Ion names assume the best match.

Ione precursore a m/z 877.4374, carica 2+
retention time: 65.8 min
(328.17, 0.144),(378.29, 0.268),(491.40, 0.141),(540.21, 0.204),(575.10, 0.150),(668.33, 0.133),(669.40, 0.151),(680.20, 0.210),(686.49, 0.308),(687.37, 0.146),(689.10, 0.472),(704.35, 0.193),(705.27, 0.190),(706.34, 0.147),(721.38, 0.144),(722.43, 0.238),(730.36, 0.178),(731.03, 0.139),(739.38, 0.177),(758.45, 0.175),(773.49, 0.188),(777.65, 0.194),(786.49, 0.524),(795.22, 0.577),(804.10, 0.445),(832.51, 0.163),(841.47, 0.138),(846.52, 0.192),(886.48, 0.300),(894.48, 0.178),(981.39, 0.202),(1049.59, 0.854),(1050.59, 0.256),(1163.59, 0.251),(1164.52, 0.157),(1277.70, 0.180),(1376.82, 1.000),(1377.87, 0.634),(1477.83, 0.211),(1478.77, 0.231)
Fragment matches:
ion	m/z
y3 +TEE	378.29
y8	981.39
b6	686.49
b7 +S	773.49
b8 +L	886.48
b9 +Y	1049.59
b10 +N	1163.59
b11 +N	1277.70
b12 +V	1376.82
b12^2	689.10
b13 +T	1477.83
b13^2	739.38
b14^2 +E	804.10
b5-H2O	540.21
b6-H2O	668.33
b6-NH3	669.40
b6 isotope	687.37
b9 isotope	1050.59
b10 isotope	1164.52
b12 isotope	1377.87
b13 isotope	1478.77
Call: KLTSQQSLYNNVTEE
Chance of being right: 0.99
Elemental formula: C74H120N20O29
Calculated monoisotopic mass: 1752.8530 Da
Mass error: +4.1 ppm
Bond coverage: 9 of 14
Source protein: Nucleoporin alm1 (alm1, Q9UTK5)
Observed mass: 1752.860 Da
Order not fixed by the main ion series: K1-Q6

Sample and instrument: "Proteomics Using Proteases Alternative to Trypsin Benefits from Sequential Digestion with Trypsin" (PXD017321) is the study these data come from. The biological material was derived from Schizosaccharomyces pombe OY26. MS2 spectra: CID, acquired on LTQ Orbitrap Elite. The fragment scans are low resolution (about ±0.5 m/z).